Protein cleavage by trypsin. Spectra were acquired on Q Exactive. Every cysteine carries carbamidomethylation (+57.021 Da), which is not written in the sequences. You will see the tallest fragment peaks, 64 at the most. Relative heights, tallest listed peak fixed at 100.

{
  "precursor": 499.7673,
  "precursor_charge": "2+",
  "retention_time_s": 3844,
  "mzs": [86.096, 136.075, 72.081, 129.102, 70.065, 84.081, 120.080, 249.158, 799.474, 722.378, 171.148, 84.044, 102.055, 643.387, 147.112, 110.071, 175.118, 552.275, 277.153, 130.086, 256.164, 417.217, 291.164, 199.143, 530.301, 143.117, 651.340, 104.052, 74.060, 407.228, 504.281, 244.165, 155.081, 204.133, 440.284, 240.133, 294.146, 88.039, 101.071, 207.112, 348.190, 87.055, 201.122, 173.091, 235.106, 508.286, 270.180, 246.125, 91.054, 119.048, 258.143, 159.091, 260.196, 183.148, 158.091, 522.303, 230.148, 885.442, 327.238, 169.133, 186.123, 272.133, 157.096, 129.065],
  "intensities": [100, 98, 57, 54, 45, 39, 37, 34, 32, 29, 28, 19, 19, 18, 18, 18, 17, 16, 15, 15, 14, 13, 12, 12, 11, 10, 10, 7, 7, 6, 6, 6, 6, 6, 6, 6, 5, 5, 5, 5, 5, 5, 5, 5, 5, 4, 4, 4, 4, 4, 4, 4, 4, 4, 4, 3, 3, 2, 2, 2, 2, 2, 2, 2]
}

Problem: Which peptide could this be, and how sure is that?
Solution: LYAVGGFSGK (99%)

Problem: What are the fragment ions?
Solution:
86.096 Imm-L/I
136.075 Imm-Y
72.081 Imm-V
129.102 y1-H2O
84.081 Imm-K-NH3
120.080 Imm-F
249.158 a2
722.378 y8
147.112 y1
552.275 y6
277.153 b2
130.086 y1-NH3
291.164 y3
651.340 y7
504.281 b5
204.133 y2
207.112 int(YA-CO)
348.190 b3
235.106 int(YA)
885.442 y9
186.123 y2-H2O
157.096 int(VG)

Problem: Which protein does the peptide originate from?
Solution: IVNS1ABP (MEDL_54061, A0A8S3UHG1), residues 591 to 600; the same sequence is also encoded elsewhere (other genes: 1).

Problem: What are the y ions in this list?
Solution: y1, y2, y3, y6, y7, y8 and y9.

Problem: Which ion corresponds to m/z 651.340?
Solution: At m/z 651.340 the ion is y7, which denotes the last 7 residues (VGGFSGK), charge 1+.